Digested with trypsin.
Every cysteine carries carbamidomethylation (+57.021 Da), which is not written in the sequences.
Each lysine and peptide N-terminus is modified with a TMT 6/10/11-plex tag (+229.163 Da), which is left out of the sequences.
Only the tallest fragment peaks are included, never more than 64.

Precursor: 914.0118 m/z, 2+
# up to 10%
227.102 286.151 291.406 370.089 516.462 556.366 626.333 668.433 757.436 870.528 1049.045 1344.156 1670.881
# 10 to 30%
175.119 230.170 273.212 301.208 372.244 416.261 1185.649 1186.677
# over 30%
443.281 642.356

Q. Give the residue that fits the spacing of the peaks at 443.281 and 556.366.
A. Gap 113.085: leucine or isoleucine (L/I), residue mass 113.084.

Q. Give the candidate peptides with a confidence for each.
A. AAALSGGLLSDPELQR
Confidence in the match: near certain

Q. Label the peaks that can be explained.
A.
m/z 642.356: y5
m/z 443.281: b3
m/z 230.170: cleaved tag
m/z 372.244: b2
m/z 301.208: b1
m/z 175.119: y1
m/z 416.261: y3
m/z 273.212: a1
m/z 556.366: b4
m/z 870.528: b8
m/z 757.436: b7
m/z 227.102: PE internal
m/z 286.151: y2-NH3

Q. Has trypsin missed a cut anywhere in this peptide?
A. No, none.

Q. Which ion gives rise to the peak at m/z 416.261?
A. The peak at m/z 416.261 comes from y3, that is, the last 3 residues (LQR), charge 1+.

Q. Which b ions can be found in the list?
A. b1, b2, b3, b4, b7 and b8.